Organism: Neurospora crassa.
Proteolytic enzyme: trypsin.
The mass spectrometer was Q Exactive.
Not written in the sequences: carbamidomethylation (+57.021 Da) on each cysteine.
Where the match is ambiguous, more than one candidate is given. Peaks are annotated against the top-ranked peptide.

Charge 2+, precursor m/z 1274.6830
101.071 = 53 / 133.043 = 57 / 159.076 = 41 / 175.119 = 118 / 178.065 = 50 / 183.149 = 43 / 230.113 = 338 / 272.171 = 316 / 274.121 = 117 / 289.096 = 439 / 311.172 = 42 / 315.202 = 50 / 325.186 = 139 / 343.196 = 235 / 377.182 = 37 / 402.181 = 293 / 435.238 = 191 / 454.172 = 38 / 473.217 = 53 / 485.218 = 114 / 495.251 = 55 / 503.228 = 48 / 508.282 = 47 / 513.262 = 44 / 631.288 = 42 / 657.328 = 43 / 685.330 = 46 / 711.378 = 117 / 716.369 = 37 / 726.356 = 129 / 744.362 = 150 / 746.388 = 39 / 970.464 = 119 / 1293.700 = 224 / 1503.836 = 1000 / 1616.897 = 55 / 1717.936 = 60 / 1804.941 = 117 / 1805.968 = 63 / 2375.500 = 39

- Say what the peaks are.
  175.12 (y1 +R) | 272.17 (y2 +P) | 435.24 (y3 +Y) | 711.38 (y5 +YI) | 970.46 (y7 +MQ) | 1293.70 (y10 +PLL) | 1503.84 (y12 +PL) | 1616.90 (y13 +L) | 159.08 (b2 +SA) | 230.11 (b3 +A) | 343.20 (b4 +L) | 503.23 (b5 +C) | 631.29 (b6 +Q) | 744.36 (b7 +L) | 325.19 (b4-H2O) | 485.22 (b5-H2O) | 726.36 (b7-H2O) | 315.20 (a4) | 716.37 (a7) | 274.12 (int. LC) | 289.10 (int. CQ) | 402.18 (int. LCQ) | 473.22 (int. ALCQ) | 746.39 (int. PLLMQY) | 101.07 (Q immonium) | 133.04 (C(cam) immonium)

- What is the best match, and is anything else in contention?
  {"SAALCQLSTLPLPLLMQYIYPR": "near certain"}